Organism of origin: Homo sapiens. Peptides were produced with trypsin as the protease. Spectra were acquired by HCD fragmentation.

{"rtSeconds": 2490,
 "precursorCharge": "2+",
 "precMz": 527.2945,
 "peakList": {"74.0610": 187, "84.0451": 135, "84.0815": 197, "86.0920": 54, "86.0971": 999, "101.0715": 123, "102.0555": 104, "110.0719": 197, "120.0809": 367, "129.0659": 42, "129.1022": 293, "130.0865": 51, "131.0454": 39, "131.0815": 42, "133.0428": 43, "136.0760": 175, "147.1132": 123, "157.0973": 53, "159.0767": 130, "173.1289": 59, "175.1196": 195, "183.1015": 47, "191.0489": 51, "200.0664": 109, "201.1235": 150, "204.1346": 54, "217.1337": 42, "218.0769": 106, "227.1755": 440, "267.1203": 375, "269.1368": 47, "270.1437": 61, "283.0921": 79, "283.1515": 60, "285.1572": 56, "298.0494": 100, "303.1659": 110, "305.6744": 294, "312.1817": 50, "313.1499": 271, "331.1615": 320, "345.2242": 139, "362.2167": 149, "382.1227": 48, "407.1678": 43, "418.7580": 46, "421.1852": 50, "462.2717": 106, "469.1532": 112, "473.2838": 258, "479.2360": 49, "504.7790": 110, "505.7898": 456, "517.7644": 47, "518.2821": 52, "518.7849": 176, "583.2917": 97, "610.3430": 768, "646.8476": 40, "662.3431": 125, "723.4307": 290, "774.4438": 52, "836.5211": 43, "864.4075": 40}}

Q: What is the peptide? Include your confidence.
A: [Carbamyl]-SSLIHQGIR (prob. 99%)

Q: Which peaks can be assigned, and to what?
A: 84.0451 = immonium Q-17 | 86.0971 = immonium L/I | 101.0715 = immonium Q | 110.0719 = immonium H | 131.0454 = b1 | 173.1289 = int SL-28 | 175.1196 = y1 | 200.0664 = b2-18 | 201.1235 = int SL | 218.0769 = b2 | 227.1755 = int LI | 303.1659 = a3 | 305.6744 = y5^2 | 313.1499 = b3-18 | 331.1615 = b3 | 345.2242 = y3 | 362.2167 = y6^2 | 418.7580 = y7^2 | 462.2717 = y8^2 | 473.2838 = y4 | 518.2821 = precursor-18^2 | 518.7849 = precursor-17^2 | 610.3430 = y5 | 723.4307 = y6

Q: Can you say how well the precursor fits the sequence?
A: Calculated m/z: 527.2936; error: +1.7 ppm.

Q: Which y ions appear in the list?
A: y1, y3, y4, y5, y6, y7 and y8.

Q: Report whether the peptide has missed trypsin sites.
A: None present.